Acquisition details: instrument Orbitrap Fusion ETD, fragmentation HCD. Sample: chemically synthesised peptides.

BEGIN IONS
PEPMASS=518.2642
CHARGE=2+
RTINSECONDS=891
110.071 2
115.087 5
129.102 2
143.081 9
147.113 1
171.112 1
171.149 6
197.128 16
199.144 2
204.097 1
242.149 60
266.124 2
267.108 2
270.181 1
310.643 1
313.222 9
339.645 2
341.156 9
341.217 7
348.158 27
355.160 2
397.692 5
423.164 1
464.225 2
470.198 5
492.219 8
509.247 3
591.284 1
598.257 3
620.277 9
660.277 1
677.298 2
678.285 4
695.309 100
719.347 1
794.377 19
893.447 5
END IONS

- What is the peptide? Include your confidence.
  AAVVPQEHQG (99%)

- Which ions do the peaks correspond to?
  y_2 = 204.097; y_3 = 341.156; y_4 = 470.198; y_5 = 598.257; y_6 = 695.309; y_6^2 = 348.158; y_7 = 794.377; y_7^2 = 397.692; y_8 = 893.447; b_2 = 143.081; b_3 = 242.149; b_4 = 341.217; y_6-H2O = 677.298; y_6-NH3 = 678.285; y_6-NH3^2 = 339.645; a_2 = 115.087; a_4 = 313.222; internal AV = 171.112; internal VV-CO = 171.149; internal VP = 197.128; internal VV = 199.144; internal HQ = 266.124; internal EH = 267.108; internal AVV = 270.181; internal PQE = 355.160; internal PQEH = 492.219; internal PQEHQ = 620.277; imm(H) = 110.071